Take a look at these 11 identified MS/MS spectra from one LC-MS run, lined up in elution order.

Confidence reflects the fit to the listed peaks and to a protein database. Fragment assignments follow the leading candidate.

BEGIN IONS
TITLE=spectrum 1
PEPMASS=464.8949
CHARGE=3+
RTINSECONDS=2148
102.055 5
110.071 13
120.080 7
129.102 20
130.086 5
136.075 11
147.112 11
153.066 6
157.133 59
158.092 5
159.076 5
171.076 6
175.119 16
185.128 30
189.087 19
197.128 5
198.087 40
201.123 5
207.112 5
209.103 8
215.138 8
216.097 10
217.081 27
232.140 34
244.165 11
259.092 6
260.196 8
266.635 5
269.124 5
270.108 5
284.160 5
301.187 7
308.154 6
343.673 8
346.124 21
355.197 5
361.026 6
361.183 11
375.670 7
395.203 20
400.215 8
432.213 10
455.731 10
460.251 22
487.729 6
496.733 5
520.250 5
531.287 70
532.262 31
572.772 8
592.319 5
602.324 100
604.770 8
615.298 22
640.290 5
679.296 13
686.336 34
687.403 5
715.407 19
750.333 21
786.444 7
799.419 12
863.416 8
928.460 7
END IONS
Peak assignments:
y1	175.119
y2	232.140
y3	395.203
y4	532.262
y4++	266.635
y5	679.296
y6	750.333
y6++	375.670
y7	863.416
y7++	432.213
y8++	496.733
y10++	604.770
y11++	640.290
b2	185.128
y1-NH3	158.092
y5-CH4SO	615.298
y6-CH4SO	686.336
y6-CH4SO++	343.673
y7-CH4SO	799.419
y7-CH4SO++	400.215
y8-CH4SO	928.460
y8-H2O++	487.729
y10-CH4SO++	572.772
a2	157.133
a3	244.165
int(SEE)	346.124
imm(E)	102.055
imm(H)	110.071
imm(Y)	136.075
Ranking:
1) LASEELAM[Oxidation]HYGR (probable)
PTMs: oxidation on M8; Monoisotopic mass: 1391.6503 Da; Observed mass: 1391.663 Da

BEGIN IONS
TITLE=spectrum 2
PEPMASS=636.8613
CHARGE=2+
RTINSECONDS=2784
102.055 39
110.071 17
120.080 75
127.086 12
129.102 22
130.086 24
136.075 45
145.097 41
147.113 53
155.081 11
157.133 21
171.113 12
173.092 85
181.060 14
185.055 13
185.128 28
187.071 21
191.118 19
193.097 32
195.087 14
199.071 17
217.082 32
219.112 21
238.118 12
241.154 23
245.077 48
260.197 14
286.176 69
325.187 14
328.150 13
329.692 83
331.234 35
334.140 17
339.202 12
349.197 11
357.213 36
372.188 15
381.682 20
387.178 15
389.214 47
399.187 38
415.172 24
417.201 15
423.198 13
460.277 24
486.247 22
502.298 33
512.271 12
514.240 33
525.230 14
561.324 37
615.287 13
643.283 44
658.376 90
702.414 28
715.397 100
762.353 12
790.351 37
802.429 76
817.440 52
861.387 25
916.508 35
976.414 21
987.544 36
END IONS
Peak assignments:
y1	147.113
y3	389.214
y4	502.298
y6	702.414
y7	817.440
y8	916.508
y9	987.544
b2	173.092
b3	286.176
b4	357.213
y1-H2O	129.102
y1-NH3	130.086
y3-NH3	372.188
b2-H2O	155.081
b4-H2O	339.202
a2	145.097
Ranking:
1) TAIAVDTVINQK (secure)
PTMs: none; Monoisotopic mass: 1271.7085 Da; Observed mass: 1271.708 Da

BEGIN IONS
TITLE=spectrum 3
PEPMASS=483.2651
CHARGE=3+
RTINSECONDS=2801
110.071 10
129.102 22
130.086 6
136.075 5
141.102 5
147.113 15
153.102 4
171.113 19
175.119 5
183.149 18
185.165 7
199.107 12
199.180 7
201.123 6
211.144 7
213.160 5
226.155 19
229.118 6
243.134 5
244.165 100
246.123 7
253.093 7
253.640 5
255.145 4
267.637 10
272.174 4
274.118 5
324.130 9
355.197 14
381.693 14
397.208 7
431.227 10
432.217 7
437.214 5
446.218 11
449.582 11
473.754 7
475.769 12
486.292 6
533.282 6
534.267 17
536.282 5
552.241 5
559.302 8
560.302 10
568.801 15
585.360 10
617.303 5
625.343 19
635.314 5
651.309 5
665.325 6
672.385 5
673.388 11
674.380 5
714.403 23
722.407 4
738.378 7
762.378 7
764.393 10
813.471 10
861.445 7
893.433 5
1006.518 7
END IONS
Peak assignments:
y1	147.113
y2	244.165
y4	486.292
y5	585.360
y6	714.403
y7	813.471
y8++	475.769
y9++	533.282
y10++	568.801
y11++	625.343
y12+++	449.582
b2	199.107
b6	635.314
b8++	432.217
y1-H2O	129.102
y1-NH3	130.086
y2-H2O	226.155
y3-H2O	355.197
b6-H2O	617.303
a2	171.113
int(PL-CO)	183.149
int(VL-CO)	185.165
int(VE-CO)	201.123
int(PL)	211.144
int(VL)	213.160
int(VE)	229.118
int(LE)	243.134
int(DH)	253.093
int(ADH)	324.130
int(PLAD)	397.208
int(LADH)	437.214
int(PLADH)	534.267
imm(H)	110.071
Ranking:
1) TPLADHVEVLEPK (secure)
PTMs: none; Monoisotopic mass: 1446.7718 Da; Observed mass: 1446.773 Da

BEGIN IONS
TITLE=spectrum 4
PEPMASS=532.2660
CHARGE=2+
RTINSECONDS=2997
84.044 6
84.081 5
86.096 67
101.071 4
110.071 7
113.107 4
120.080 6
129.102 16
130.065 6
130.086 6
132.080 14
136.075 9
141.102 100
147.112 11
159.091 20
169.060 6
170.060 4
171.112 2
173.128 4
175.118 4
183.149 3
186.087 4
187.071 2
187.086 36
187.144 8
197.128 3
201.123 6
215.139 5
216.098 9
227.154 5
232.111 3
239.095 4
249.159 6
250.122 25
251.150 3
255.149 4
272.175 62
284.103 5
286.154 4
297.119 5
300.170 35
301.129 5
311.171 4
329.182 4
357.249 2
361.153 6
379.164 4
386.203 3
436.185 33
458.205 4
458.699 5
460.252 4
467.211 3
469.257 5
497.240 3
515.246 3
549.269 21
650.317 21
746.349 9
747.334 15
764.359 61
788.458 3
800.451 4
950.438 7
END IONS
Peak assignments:
y1	147.112
y2	250.122
y3	379.164
y4	436.185
y5	549.269
y6	650.317
y7	764.359
y8	950.438
b2	300.170
y1-H2O	129.102
y1-NH3	130.086
y2-H2O	232.111
y3-H2O	361.153
y7-H2O	746.349
y7-NH3	747.334
y8-NH3++	467.211
a2	272.175
int(GE-H2O)	169.060
int(LG)	171.112
int(GE)	187.071
int(TL-CO)	187.144
int(TL-H2O)	197.128
int(TL)	215.139
int(NT)	216.098
int(WN)	301.129
int(NTL-H2O)	311.171
int(NTL)	329.182
int(NTLG)	386.203
imm(E-H2O)	84.044
imm(K-NH3)	84.081
imm(L/I)	86.096
imm(W)	159.091
Ranking:
1) LWNTLGECK (secure)
PTMs: none; Monoisotopic mass: 1062.5168 Da; Observed mass: 1062.517 Da

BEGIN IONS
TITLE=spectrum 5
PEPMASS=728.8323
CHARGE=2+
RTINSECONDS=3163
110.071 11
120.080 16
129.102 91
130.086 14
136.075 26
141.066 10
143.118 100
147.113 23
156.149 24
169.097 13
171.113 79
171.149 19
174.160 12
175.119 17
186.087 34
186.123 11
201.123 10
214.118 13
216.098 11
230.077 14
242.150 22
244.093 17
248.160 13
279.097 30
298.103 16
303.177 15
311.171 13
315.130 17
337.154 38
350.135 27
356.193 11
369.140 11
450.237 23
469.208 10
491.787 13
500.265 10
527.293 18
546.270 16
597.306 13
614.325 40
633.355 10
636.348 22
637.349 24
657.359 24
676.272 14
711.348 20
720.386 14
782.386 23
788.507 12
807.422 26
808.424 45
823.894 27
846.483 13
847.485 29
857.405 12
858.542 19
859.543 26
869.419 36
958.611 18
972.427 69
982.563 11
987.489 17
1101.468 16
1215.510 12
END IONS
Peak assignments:
y1	147.113
y3	337.154
y4	450.237
y5	597.306
y6	711.348
y7	782.386
y8	869.419
y9	972.427
y10	1101.468
y11	1215.510
b2	171.113
b3	242.150
b4	356.193
y1-H2O	129.102
y1-NH3	130.086
a2	143.118
int(ANE)	315.130
imm(F)	120.080
Ranking:
1) AVANECSANFLSCK (secure)
PTMs: none; Monoisotopic mass: 1455.6486 Da; Observed mass: 1455.650 Da

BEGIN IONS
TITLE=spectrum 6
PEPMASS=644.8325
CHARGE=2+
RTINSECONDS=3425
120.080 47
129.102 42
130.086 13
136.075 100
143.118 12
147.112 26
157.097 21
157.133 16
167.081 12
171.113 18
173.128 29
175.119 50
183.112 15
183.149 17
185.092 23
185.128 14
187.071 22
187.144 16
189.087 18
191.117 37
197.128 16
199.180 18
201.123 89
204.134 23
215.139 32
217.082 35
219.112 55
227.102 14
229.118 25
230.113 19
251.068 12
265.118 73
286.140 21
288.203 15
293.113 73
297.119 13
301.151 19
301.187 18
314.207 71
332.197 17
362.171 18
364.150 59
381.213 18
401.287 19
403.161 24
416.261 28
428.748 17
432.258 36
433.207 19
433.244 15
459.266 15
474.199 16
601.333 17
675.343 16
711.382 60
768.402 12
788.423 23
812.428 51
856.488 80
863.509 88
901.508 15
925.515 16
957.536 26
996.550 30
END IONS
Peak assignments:
y1	175.119
y5	711.382
y6	812.428
y7	925.515
y8	996.550
b2	293.113
b3	364.150
b7	788.423
a2	265.118
imm(Y)	136.075
Ranking:
1) YEAITPLYYR (secure)
PTMs: none; Monoisotopic mass: 1287.6499 Da; Observed mass: 1287.650 Da

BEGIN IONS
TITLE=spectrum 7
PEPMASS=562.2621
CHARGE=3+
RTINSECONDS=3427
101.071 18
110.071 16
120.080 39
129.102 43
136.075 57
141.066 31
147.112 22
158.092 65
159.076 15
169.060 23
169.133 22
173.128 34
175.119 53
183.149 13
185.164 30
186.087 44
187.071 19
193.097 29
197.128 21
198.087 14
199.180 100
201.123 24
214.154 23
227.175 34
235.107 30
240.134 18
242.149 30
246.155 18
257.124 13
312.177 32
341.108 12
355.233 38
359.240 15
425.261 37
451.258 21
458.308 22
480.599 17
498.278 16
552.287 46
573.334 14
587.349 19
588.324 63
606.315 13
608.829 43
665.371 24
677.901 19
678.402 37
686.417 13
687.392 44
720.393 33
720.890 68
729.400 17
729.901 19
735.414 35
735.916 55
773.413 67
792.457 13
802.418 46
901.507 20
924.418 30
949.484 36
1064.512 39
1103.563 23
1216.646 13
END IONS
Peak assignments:
y1	175.119
y2	312.177
y3	425.261
y4	588.324
y5	687.392
y6	802.418
y7	949.484
y8	1064.512
b2	186.087
b3	257.124
b2-NH3	169.060
a2	158.092
imm(H)	110.071
imm(F)	120.080
imm(Y)	136.075
Ranking:
1) NAAGSGYDFDVYLHR (secure)
PTMs: none; Monoisotopic mass: 1683.7641 Da; Observed mass: 1683.764 Da

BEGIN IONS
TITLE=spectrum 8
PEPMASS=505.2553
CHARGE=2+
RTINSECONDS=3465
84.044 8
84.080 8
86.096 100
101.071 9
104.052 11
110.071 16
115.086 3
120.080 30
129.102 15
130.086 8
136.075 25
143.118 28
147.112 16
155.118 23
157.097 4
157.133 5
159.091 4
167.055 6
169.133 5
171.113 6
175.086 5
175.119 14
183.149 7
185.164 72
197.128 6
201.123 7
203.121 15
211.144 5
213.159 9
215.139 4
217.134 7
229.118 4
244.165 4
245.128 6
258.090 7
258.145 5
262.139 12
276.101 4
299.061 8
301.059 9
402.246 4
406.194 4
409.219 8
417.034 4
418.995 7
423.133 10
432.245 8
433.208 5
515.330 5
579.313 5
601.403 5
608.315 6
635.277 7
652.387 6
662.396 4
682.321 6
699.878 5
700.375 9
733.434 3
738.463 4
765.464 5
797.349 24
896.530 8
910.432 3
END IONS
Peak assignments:
y1	147.112
y2	262.139
y4	432.245
y5	579.313
y6	682.321
y7	797.349
y8	910.432
b2	213.159
y1-H2O	129.102
y1-NH3	130.086
a2	185.164
int(GL-CO)	143.118
int(GL)	171.113
int(ID-CO)	201.123
int(ID)	229.118
int(DCFG)	423.133
int(FGLD)	433.208
imm(K-NH3)	84.080
imm(L/I)	86.096
imm(F)	120.080
Ranking:
1) VIDCFGLDK (secure)
PTMs: none; Monoisotopic mass: 1008.4950 Da; Observed mass: 1008.496 Da

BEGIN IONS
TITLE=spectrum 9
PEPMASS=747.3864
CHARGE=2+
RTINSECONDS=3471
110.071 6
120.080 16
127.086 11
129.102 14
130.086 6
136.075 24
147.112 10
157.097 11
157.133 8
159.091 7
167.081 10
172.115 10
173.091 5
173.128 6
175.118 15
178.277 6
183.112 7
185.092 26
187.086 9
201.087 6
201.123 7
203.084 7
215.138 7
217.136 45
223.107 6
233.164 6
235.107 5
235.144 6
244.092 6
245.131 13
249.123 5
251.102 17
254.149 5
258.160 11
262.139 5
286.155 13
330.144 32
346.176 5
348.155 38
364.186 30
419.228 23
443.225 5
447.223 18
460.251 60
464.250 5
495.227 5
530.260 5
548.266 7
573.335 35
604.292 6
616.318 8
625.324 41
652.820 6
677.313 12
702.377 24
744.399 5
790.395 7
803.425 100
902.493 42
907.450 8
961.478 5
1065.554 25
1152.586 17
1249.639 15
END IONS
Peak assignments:
y1	175.118
y4	460.251
y5	573.335
y6	702.377
y7	803.425
y8	902.493
y9	1065.554
y10	1152.586
y11	1249.639
y11++	625.324
b2	245.131
y3-NH3	346.176
y4-NH3	443.225
y11-H2O++	616.318
a2	217.136
int(PS-CO)	157.097
int(PS-H2O)	167.081
int(VT-CO)	173.128
int(VT-H2O)	183.112
int(PS)	185.092
int(VT)	201.123
int(SY-CO)	223.107
int(SY)	251.102
int(PSY-H2O)	330.144
int(PSY)	348.155
int(YVT)	364.186
int(PSYV)	447.223
int(PSYVTE)	677.313
imm(Y)	136.075
Ranking:
1) MLPSYVTEIPTSR (secure)
PTMs: none; Monoisotopic mass: 1492.7596 Da; Observed mass: 1492.758 Da

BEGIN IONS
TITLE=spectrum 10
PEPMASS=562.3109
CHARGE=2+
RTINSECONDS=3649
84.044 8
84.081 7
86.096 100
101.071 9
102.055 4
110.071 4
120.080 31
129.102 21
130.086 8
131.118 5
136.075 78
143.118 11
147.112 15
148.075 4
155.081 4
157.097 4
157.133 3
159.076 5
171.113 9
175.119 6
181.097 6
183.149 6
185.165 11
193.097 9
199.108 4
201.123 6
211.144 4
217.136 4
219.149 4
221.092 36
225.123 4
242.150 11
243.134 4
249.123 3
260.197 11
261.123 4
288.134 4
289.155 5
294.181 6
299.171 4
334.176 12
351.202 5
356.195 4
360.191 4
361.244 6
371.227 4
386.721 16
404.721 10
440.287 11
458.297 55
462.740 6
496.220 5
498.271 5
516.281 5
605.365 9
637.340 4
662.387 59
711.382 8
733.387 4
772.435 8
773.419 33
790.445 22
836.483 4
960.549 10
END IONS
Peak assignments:
y1	147.112
y2	260.197
y3	361.244
y4	458.297
y5	605.365
y6	662.387
y7	790.445
y9	960.549
b2	221.092
b3	334.176
y1-H2O	129.102
y1-NH3	130.086
y4-H2O	440.287
y5-H2O++	294.181
y7-H2O	772.435
y7-NH3	773.419
y7-H2O++	386.721
a2	193.097
int(GI-CO)	143.118
int(GI)	171.113
int(PT-H2O)	181.097
int(PT)	199.108
int(IQ)	242.150
int(GIQ)	299.171
int(GIQG)	356.195
imm(Q-NH3)	84.044
imm(K-NH3)	84.081
imm(L/I)	86.096
imm(Q)	101.071
imm(F)	120.080
imm(Y)	136.075
Ranking:
1) YGIQGFPTLK (secure)
PTMs: none; Monoisotopic mass: 1122.6073 Da; Observed mass: 1122.607 Da

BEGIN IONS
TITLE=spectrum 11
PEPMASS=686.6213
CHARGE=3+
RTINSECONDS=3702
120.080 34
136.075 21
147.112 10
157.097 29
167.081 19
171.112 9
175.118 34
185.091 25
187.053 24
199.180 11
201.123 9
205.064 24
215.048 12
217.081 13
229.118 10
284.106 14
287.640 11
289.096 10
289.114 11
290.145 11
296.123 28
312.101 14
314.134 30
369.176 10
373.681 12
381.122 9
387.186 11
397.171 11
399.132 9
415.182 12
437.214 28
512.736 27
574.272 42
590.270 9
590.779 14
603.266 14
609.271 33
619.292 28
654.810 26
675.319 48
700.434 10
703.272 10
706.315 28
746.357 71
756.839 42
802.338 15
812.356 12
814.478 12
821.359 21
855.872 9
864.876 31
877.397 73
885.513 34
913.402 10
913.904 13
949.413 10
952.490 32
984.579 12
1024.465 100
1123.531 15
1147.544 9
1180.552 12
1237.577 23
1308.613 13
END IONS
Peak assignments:
y1	175.118
y2	290.145
y3	437.214
y4	574.272
y4++	287.640
y5	675.319
y6	746.357
y6++	373.681
y7	877.397
y8	1024.465
y8++	512.736
y9	1123.531
y10	1180.552
y10++	590.779
y11	1237.577
y11++	619.292
y12	1308.613
y12++	654.810
y13++	706.315
y14++	756.839
y15++	821.359
y16++	864.876
y17++	913.402
y17+++	609.271
y15-H2O++	812.356
y16-H2O++	855.872
b2-H2O	215.048
b3-H2O	312.101
b4-H2O	399.132
a2	205.064
int(GV)	157.097
int(PS-H2O)	167.081
int(PS)	185.091
int(SE)	217.081
int(CAGG)	289.096
int(PSE-H2O)	296.123
int(PSE)	314.134
int(PSET)	415.182
imm(F)	120.080
y17++ iso1	913.904
Ranking:
1) ECPSETCAGGVFMATHFDR (secure)
PTMs: none; Monoisotopic mass: 2056.8441 Da; Observed mass: 2056.842 Da

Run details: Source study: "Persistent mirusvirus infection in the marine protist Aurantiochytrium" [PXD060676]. Cell pellets lysed in NP-40/deoxycholate buffer, benzonase-treated, SDS/DTT denatured, alkylated, bead-based (SP3-like) cleanup, trypsin/Lys-C digestion, SPE desalting; nanoLC C18 on Orbitrap Fusion Lumos, DDA or DIA with three gas-phase m/z range injections. Sample details: organism: Aurantiochytrium limacinum; strain: ATCC MYA-1381. The peptides result from digestion with trypsin. The fragmentation method was HCD, and the measurements were made on Orbitrap Fusion Lumos.